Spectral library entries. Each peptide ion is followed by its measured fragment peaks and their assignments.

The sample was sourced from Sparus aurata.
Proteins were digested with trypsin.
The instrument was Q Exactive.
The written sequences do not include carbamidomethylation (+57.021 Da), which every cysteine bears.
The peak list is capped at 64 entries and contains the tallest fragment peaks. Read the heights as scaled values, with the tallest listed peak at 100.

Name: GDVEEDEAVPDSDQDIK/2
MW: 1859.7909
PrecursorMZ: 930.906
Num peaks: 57
129.102 9 y1-H2O
130.085 4 y1-NH3
144.199 4
144.335 6
147.014 5
147.112 7 y1
171.112 5 internal AV
175.118 6
177.912 4
194.068 4
196.454 9
202.185 4
204.086 7
213.608 4
229.116 5 internal VE
259.091 7 internal EE
260.196 5 y2
262.887 4
268.266 4
272.122 13 b3
272.520 4
282.891 11
319.196 8
352.215 4
356.107 6
356.144 4
368.433 5
401.165 5 b4
442.011 5
442.036 7
466.896 5
473.187 4 internal DVEE
500.271 5
503.279 6 y4
533.330 7
595.344 5
603.146 5
637.272 5
640.223 4
658.227 22 internal PDSDQD
660.311 4
705.340 11 y6
785.834 11
845.311 8 b8
865.581 5
880.764 5
917.416 100 y8
1016.483 16 y9
1087.523 13 y10
1216.566 6 y11
1332.608 5
1366.903 6
1382.694 9
1431.045 5
1648.012 5
1768.068 9
1875.374 5
ID confidence: secure, 99%

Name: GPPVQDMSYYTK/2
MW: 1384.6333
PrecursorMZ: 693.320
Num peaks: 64
101.071 43 Imm-Q
102.055 15
110.071 31
115.086 9
120.080 54
127.086 100 a2
129.065 10
129.102 64 y1-H2O
130.086 28 y1-NH3
136.075 67 Imm-Y
147.112 53 y1
155.081 77 b2
159.076 15
159.112 10
169.133 14
173.128 9
175.118 29
183.149 18
186.087 13
187.070 9
200.138 8
201.122 14
211.143 14
212.102 12
218.058 14
226.118 10
228.134 9
248.159 13 y2
252.133 27 b3
268.092 12
282.180 9
286.102 15
294.180 34 internal PPV
323.206 11 a4
351.201 9 b4
363.165 22
381.122 10
411.222 12 y3
462.232 9 b5-NH3
494.270 16
552.214 14
593.806 17
599.833 10
609.297 10
661.314 8 y5
664.811 11 y11++
665.304 14
683.328 11
706.349 15
715.396 14
721.386 16
834.468 11
865.370 11
891.428 13
894.419 9
895.900 14
896.395 19
907.379 13 y7
988.527 11
993.429 15
1035.437 12 y8
1092.504 9
1134.506 9 y9
1231.561 37 y10
ID confidence: secure, 99%

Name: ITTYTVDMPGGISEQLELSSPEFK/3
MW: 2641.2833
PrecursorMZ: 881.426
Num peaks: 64
183.111 59 internal TV-H2O
183.148 14
185.091 24 internal SP
187.143 19 a2
197.127 30 b2-H2O
199.106 13 internal PE-CO
201.122 29 internal TV
204.133 28
212.101 24 internal PGG
215.137 30 b2
216.096 13
217.080 24 internal SE
226.117 27
227.101 29 internal PE
237.122 16 internal TY-CO
242.112 13
243.132 18 internal LE
249.158 15
254.148 99
265.116 15 internal TY
272.158 52
294.179 57 y2
297.190 30
298.174 26 b3-H2O
314.132 13 internal SPE
316.148 16 internal TVD
319.159 20
325.185 24 internal PGGI
345.137 20 internal SEQ
357.247 29
374.168 14 internal PEF
448.200 22
520.273 100 y4
547.267 22
558.291 21
607.304 59 y5
646.337 15
661.354 13 b6-H2O
669.315 36
694.335 76 y6
706.429 23
782.398 16 y14++
794.390 22 b7
807.420 66 y7
859.432 28 y16++
889.402 15
907.418 18 b8-H2O
911.440 23
925.427 13 b8
936.462 87 y8
989.501 26
1024.517 13
1047.029 39
1049.546 51 y9
1128.060 17
1128.559 48
1160.576 16 y10-NH3
1177.601 22 y10
1227.639 42
1228.643 42
1306.639 12 y11
1317.712 17
1377.673 22
1393.677 30 y12
ID confidence: probable, 90%